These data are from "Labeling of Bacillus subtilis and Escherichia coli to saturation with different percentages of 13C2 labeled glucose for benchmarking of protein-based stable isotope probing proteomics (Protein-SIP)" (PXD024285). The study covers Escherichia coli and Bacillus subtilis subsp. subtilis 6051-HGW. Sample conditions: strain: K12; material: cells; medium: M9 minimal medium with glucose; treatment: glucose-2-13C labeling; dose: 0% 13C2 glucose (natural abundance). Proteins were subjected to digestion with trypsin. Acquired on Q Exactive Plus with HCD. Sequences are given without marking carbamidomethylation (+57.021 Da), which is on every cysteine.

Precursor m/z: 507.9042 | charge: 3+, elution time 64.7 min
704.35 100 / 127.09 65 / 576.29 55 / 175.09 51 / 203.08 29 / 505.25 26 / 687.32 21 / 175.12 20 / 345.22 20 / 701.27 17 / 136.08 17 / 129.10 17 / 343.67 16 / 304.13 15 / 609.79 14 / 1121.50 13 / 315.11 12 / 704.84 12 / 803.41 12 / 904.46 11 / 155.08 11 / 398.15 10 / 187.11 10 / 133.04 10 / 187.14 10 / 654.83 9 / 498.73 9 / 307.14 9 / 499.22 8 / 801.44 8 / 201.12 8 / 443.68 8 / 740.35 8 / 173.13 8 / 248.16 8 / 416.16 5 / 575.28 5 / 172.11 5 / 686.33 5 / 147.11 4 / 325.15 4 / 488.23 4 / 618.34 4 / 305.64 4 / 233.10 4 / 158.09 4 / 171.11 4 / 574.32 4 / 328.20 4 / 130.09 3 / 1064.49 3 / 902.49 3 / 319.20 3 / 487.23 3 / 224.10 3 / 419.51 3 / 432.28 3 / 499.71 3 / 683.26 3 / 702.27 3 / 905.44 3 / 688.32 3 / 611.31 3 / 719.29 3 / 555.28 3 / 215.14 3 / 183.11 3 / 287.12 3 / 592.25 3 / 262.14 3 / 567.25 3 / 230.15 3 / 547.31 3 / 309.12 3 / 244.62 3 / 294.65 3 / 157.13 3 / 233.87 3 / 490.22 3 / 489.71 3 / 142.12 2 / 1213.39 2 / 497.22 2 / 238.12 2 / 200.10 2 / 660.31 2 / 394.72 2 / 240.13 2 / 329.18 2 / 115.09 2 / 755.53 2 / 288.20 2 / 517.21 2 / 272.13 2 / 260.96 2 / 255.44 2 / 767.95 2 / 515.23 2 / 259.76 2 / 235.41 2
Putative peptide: AMTPGCTVQACGLR
Conf.: secure, 99%
Mods: only the fixed ones | Chemical formula: C60H104N20O20S3 | Calculated monoisotopic mass: 1520.6898 Da | Share of listed intensity explained: 64% | Bond coverage: 11 of 13 | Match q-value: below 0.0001 | From protein: Putative peroxiredoxin bcp (bcp, P0AE54) | Residues: 41-54
Ion assignments:
| m/z | ion |
|---|---|
| 175.12 | y(1)+ +R |
| 288.20 | y(2)+ +L |
| 345.22 | y(3)+ +G |
| 505.25 | y(4)+ +C |
| 576.29 | y(5)+ +A |
| 704.35 | y(6)+ +Q |
| 803.41 | y(7)+ +V |
| 904.46 | y(8)+ +T |
| 1064.49 | y(9)+ +C |
| 609.79 | y(11)++ +PG |
| 660.31 | y(12)++ +T |
| 203.08 | b(2)+ +AM |
| 304.13 | b(3)+ +T |
| 719.29 | b(7)+ |
| 158.09 | y(1)-NH3+ |
| 328.20 | y(3)-NH3+ |
| 488.23 | y(4)-NH3+ |
| 244.62 | y(4)-NH3++ |
| 687.32 | y(6)-NH3+ |
| 701.27 | b(7)-H2O+ |
| 175.09 | a(2)+ |
| 127.09 | int(PG-CO) |
| 155.08 | int(PG) |
| 171.11 | int(GL) |
| 172.11 | int(QA-CO) |
| 173.13 | int(TV-CO) |
| 183.11 | int(TV-H2O) |
| 200.10 | int(QA) |
| 201.12 | int(TV) |
| 233.10 | int(MT) |
| 315.11 | int(PGC) |
| 329.18 | int(TVQ) |
| 416.16 | int(TPGC) |
| 515.23 | int(PGCTV) |
| 133.04 | C(cam) immonium |
Apparently also in the isolation window: IDRPEEYADIATK/3 at m/z 507.59, with y(1)+ 147.11, y(2)+ 248.16, y(3)+ 319.20, y(4)+ 432.28, y(5)+ 547.31, b(5)+ 611.31, y(6)+ 618.34, b(6)+ 740.35